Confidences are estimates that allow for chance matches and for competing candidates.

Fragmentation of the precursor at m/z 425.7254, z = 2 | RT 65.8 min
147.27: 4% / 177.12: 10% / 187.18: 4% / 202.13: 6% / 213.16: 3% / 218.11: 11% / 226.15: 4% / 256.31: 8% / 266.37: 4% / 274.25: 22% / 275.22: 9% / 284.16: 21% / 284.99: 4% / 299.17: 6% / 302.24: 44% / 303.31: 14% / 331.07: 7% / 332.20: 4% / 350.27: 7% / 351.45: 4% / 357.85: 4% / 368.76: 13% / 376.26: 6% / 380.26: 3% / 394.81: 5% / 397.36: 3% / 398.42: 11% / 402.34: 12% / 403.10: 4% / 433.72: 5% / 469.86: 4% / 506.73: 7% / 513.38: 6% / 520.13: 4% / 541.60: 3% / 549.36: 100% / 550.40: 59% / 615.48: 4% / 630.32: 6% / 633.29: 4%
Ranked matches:
#1 DWFALAK | 99%
Modifications: none | Chemical formula: C42H59N9O10 | Theoretical neutral mass: 849.4385 Da | Mass error: -2.6 ppm | Explained intensity: 48% | Bonds covered: 5 of 6 | Observed mass: 849.436 Da
Ions assigned: 147.27: y1; 218.11: y2; 402.34: y4; 549.36: y5; 302.24: b2; 520.13: b4; 633.29: b5; 284.16: b2-H2O; 274.25: a2

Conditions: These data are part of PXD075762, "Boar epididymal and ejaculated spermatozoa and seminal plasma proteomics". The sample under study is from Sus scrofa domesticus. Experimental condition: strain: Pietrain; material: ejaculated spermatozoa; health: mature fertile; fraction: gel band 3; extract: SDS extraction, SDS-PAGE in-gel tryptic digest. Cleaved with trypsin. MS/MS on LTQ Orbitrap Velos, fragmentation by CID. MS2 resolution: low (0.5 m/z tolerance).